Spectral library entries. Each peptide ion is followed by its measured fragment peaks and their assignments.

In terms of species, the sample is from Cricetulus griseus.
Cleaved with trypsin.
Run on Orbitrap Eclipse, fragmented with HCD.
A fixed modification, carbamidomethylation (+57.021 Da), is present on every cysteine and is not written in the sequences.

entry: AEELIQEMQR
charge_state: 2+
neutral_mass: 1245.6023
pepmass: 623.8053
mz: [130.086, 136.076, 141.066, 147.112, 155.081, 159.076, 159.092, 173.092, 173.129, 175.119, 181.061, 183.113, 183.149, 187.071, 187.144, 195.088, 197.129, 199.180, 200.139, 201.086, 214.154, 215.139, 216.097, 221.128, 225.123, 226.119, 227.175, 228.134, 240.136, 242.149, 243.134, 249.125, 269.124, 303.667, 313.152, 329.183, 330.129, 339.209, 353.180, 370.212, 410.205, 415.222, 434.220, 443.214, 495.256, 509.275, 510.279, 528.230, 563.261, 566.285, 567.327, 606.326, 606.810, 615.336, 615.826, 619.305, 637.327, 648.841, 674.300, 676.416, 677.413, 678.425, 691.317, 698.881, 700.407, 704.380, 736.383, 748.365, 765.393, 775.432, 778.440, 789.409, 804.404, 821.468, 834.483, 842.458, 861.462, 864.523, 876.477, 878.474, 917.496, 918.459, 919.450, 936.525, 989.523, 1003.522, 1004.511, 1006.525, 1019.554, 1020.561, 1021.545, 1023.464, 1031.531, 1037.498, 1046.527, 1047.528, 1063.556, 1109.608, 1132.652, 1133.641]
intensity: [25, 41, 12, 58, 14, 17, 13, 66, 12, 46, 21, 18, 27, 12, 13, 14, 34, 54, 60, 84, 28, 35, 100, 13, 18, 14, 25, 20, 13, 24, 26, 12, 12, 15, 14, 23, 55, 14, 53, 13, 12, 15, 14, 23, 22, 39, 53, 23, 29, 14, 46, 25, 12, 67, 29, 14, 39, 15, 12, 21, 29, 16, 96, 13, 15, 14, 13, 19, 28, 25, 14, 52, 61, 30, 15, 15, 12, 13, 46, 32, 36, 56, 37, 22, 21, 15, 14, 34, 28, 49, 15, 12, 61, 12, 25, 29, 16, 15, 17, 32]
assignment: [null, null, null, null, null, null, null, "a2+", null, "y1+", null, null, null, null, null, null, null, null, null, "b2+", null, null, null, null, null, null, null, null, null, null, null, null, null, null, null, null, "b3+", null, null, null, null, "a4+", "y3+", "b4+", null, null, null, null, "y4+", null, null, null, null, null, null, null, null, null, "y5-NH3+", null, null, null, "y5+", null, null, null, null, null, null, null, null, null, "y6+", null, null, null, null, null, null, null, "y7+", null, null, null, null, null, null, null, null, null, null, null, null, null, "y8+", "y8+ isotope", null, null, null, null]
Estimated confidence: 0.99